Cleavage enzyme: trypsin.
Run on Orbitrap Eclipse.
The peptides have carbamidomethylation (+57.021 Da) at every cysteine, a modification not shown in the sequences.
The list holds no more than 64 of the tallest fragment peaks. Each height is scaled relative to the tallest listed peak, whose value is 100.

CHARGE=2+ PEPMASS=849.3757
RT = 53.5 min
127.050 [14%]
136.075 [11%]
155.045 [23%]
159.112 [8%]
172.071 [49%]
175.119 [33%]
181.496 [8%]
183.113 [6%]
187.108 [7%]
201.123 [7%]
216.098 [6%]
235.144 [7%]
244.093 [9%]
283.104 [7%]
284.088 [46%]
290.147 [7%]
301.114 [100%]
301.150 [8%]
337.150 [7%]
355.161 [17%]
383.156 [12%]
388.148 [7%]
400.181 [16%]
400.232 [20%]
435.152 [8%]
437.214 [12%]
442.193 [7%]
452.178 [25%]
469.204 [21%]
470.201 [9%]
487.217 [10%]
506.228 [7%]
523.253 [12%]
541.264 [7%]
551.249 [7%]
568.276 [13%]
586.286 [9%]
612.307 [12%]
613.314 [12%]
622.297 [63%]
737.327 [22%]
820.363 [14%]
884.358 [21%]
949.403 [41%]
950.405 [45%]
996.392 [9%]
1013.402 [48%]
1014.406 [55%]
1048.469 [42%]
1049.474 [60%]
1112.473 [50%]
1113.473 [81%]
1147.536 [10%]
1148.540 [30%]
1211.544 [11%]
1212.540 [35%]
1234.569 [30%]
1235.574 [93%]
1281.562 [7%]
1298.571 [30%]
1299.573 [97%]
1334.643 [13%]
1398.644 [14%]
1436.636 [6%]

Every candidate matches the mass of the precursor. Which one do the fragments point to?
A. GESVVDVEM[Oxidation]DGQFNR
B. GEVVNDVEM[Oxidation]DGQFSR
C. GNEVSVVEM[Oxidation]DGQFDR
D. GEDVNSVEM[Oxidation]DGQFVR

Option: C; peptide: GNEVSVVEM[Oxidation]DGQFDR.

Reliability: 0.99
Marked peaks: 175.119 -> y1, 290.147 -> y2, 437.214 -> y3, 622.297 -> y5, 737.327 -> y6, 884.358 -> y7, 1013.402 -> y8, 1112.473 -> y9, 1211.544 -> y10, 1298.571 -> y11, 172.071 -> b2, 301.114 -> b3, 400.181 -> b4, 487.217 -> b5, 586.286 -> b6, 820.363 -> y7-CH4SO, 949.403 -> y8-CH4SO, 996.392 -> y8-NH3, 1048.469 -> y9-CH4SO, 1147.536 -> y10-CH4SO, 1234.569 -> y11-CH4SO, 1281.562 -> y11-NH3, 155.045 -> b2-NH3, 283.104 -> b3-H2O, 284.088 -> b3-NH3, 383.156 -> b4-NH3, 469.204 -> b5-H2O, 568.276 -> b6-H2O, 159.112 -> int. VS-CO, 187.108 -> int. VS, 216.098 -> int. NE-CO, 244.093 -> int. NE, 950.405 -> y8-CH4SO isotope, 1014.406 -> y8 isotope